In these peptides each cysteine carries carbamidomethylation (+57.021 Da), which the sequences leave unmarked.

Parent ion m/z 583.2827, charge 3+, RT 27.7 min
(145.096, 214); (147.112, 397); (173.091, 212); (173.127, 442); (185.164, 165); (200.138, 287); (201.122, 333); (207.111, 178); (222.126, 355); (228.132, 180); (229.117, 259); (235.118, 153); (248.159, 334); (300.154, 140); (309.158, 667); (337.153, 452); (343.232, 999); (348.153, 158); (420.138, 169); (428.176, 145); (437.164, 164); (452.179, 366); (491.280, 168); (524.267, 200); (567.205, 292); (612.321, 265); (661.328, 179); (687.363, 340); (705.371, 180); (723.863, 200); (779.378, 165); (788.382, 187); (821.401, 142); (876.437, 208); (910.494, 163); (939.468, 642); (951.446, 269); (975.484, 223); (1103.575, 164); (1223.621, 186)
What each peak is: 147.112 is y1, 248.159 is y2, 524.267 is y4, 661.328 is y5, 975.484 is y8, 1103.575 is y9, 723.863 is y12++, 788.382 is y13++, 173.091 is b2, 779.378 is y13-H2O++, 145.096 is a2
Leading candidate: ATEDDLKNSLHFETK
Estimated probability: 0.99
Alternatives: none
Intensity explained: 23%
Backbone bonds with an ion: 8 of 14
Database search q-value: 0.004
From protein: AAA ATPase (Fjoh_0999, A5FL82)
Organism: Flavobacterium johnsoniae

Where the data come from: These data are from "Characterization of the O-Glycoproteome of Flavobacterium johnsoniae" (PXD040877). The material is from Flavobacterium johnsoniae UW101. Sample details: strain: UW101; material: soluble fraction; extract: SDS-PAGE gel bands, trypsin digest. Digestion was done with trypsin. Mass spectrometer used: Orbitrap Fusion Lumos.